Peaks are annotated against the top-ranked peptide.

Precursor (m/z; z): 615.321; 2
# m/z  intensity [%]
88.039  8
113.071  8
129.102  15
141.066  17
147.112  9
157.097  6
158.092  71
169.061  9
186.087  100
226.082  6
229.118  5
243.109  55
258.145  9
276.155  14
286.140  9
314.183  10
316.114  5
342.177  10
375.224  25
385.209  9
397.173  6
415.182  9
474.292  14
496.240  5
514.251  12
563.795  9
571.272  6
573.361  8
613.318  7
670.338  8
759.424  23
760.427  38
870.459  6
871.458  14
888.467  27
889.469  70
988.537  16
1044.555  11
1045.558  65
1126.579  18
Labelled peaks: 147.11 y1 +K | 276.16 y2 +E | 375.22 y3 +V | 474.29 y4 +V | 573.36 y5 +V | 759.42 y7 +GE | 888.47 y8 +E | 1044.56 y10 +GV | 186.09 b2 +NA | 243.11 b3 +G | 342.18 b4 +V | 129.10 y1-18 | 258.15 y2-18 | 870.46 y8-18 | 169.06 b2-17 | 226.08 b3-17 | 158.09 a2 | 314.18 a4 | 157.10 internal GV | 229.12 internal VE | 286.14 internal GVE | 316.11 internal EGE | 385.21 internal GEVV | 415.18 internal VEGE
Sequence: NAGVEGEVVVEK
Confidence: firm
Modified residues: none | Bonds covered: 9 of 11

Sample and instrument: Species sampled: Arabidopsis thaliana. The study asks how light and the E3 ligase COP1 control intron retention and nuclear detainment of intron-retained transcripts through the spliceosome during Arabidopsis seedling photomorphogenesis. For this proteomics part, tagged dominant cop1-6 suppressor proteins (DCS1–DCS6) were immunoprecipitated from overexpression lines, and co-purified proteins were identified to define the DCS interactomes and their links to the spliceosome. Experimental condition: genotype: DCS2 overexpression (YFP tag); treatment: immunoprecipitation bait DCS2 (YFP tag). Protease for the digest: trypsin. For these measurements the instrument was Orbitrap Fusion and fragmentation was done by HCD.